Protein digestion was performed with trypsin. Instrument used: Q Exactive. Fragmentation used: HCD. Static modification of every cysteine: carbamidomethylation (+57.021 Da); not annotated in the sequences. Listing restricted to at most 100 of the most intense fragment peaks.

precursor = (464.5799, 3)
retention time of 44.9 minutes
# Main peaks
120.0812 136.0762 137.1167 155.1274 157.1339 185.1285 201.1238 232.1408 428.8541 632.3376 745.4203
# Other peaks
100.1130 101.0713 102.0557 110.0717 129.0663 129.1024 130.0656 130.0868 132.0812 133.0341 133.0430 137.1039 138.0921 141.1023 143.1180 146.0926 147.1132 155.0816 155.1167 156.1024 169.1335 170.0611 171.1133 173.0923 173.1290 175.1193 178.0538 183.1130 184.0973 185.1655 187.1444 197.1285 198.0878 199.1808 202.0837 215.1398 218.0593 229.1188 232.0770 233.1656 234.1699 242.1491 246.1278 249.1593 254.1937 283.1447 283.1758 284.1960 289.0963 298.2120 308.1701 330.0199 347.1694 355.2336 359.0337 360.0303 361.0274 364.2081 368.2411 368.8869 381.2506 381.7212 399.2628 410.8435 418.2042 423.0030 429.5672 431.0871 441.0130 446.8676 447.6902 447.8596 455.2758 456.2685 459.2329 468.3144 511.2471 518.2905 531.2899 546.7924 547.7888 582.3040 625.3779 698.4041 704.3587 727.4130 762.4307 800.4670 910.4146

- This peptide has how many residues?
  The peptide is 13 residues long.

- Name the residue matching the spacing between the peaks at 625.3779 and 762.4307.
  A residue mass of 137.0589, that of histidine (H), matches the observed gap of 137.0528.

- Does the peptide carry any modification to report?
  Yes, the peptide carries a heavy SILAC label on K13.

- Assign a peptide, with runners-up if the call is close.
  1. DLAGCIHGLSNVK(+8) (confident)

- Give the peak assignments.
  201.1238 = a2 | 137.1167 = y1-H2O | 155.1274 = y1 | 745.4203 = y7-NH3 | 625.3779 = y6 | 110.0717 = immonium H | 289.0963 = internal-AGC | 229.1188 = b2 | 582.3040 = y11 2+ | 133.0430 = immonium C(cam) | 762.4307 = y7 | 381.7212 = y7 2+ | 546.7924 = y10 2+ | 242.1491 = internal-LAG | 455.2758 = y4 | 368.2411 = y3 | 308.1701 = internal-IHG | 254.1937 = y2

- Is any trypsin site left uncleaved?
  Zero missed sites.

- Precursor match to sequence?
  The computed m/z is 464.5779; the error is therefore +4.3 ppm.